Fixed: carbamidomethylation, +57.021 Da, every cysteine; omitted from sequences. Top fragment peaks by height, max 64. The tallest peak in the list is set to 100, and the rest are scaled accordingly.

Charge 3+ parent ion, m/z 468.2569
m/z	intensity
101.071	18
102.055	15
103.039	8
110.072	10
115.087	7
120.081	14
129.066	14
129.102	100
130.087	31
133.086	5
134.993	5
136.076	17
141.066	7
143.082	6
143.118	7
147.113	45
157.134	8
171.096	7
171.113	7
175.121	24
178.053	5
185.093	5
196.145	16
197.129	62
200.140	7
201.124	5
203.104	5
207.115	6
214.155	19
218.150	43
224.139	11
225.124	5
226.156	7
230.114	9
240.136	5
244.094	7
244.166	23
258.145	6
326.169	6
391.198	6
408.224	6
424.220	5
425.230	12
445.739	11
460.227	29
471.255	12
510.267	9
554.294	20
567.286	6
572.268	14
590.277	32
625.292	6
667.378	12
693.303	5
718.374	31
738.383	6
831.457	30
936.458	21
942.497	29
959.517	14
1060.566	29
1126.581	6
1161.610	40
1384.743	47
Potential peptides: {"QLTTQLKENEAK": "99%"}
Modified residues: none
Chemical formula: C59H103N17O22
Error: +1.8 ppm
Backbone bonds with an ion: 8 of 11
From protein: Protein GCN20 (GCN20, P43535)
Location: 76-87
Measured neutral mass: 1401.749 Da
Order not fixed by the main ion series: Q1-L2, E8-E10
Peak assignments: y1-H2O at 129.10, y1 at 147.11, y2 at 218.15, y10 at 1161.61, y5 at 590.28, y1-NH3 at 130.09, y6 at 718.37, y7 at 831.46, y9 at 1060.57, y8-NH3 at 942.50, b5-H2O at 554.29, a2 at 214.16, a1 at 101.07, immonium E at 102.06, y5-H2O at 572.27, y8 at 959.52, b6-H2O at 667.38, y8-H2O²⁺ at 471.26, b2-H2O at 224.14, int. TQ at 230.11, y2-H2O at 200.14, int. EN at 244.09, b3-NH3 at 326.17, int. KE at 258.15, b2-NH3 at 225.12, y2-NH3 at 201.12, int. TT at 203.10, int. TT-H2O at 185.09, int. KE-H2O at 240.14

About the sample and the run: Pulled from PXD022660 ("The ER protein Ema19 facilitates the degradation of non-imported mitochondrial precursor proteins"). The study covers Chlamydomonas reinhardtii and Saccharomyces cerevisiae. Conditions of this sample: material: cell lysate; medium: full medium with 2% glucose; extract: GFP-Trap co-immunoprecipitation, on-bead tryptic digest. The proteins had been digested by trypsin. Mass spectrometer used: Q Exactive HF. Charge deconvolution was applied to those fragments whose charge was readable.